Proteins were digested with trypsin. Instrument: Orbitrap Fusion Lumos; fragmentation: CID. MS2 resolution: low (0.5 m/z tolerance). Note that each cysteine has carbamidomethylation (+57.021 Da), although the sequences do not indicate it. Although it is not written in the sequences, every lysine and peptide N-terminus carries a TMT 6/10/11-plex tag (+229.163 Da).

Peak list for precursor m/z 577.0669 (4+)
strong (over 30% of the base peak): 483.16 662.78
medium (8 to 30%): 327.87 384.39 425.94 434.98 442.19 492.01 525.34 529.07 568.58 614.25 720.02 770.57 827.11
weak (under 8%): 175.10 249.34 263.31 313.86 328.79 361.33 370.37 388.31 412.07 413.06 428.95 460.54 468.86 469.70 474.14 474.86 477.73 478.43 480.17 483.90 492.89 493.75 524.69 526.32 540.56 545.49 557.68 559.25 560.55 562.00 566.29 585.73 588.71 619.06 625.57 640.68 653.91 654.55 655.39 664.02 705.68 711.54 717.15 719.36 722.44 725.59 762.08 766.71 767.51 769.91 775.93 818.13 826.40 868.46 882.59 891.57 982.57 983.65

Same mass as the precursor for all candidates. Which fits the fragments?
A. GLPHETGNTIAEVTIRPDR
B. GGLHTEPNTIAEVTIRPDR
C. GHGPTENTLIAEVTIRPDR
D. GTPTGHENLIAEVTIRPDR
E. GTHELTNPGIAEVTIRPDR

E, GTHELTNPGIAEVTIRPDR. Match counts for b and y ions: 12 for A, 13 for B, 11 for C, 12 for D and 30 for E.

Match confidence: secure, 99%
Peak labels: 327.87 [b4++], 384.39 [b5++], 425.94 [b6-H2O++], 428.95 [y7++], 434.98 [b6++], 442.19 [y12+++], 492.01 [b7++], 525.34 [b3], 529.07 [y9++], 568.58 [b9++], 614.25 [y11++], 662.78 [y12++], 719.36 [y13++], 725.59 [b12++], 769.91 [y14++], 982.57 [b7], 983.65 [b7 13C]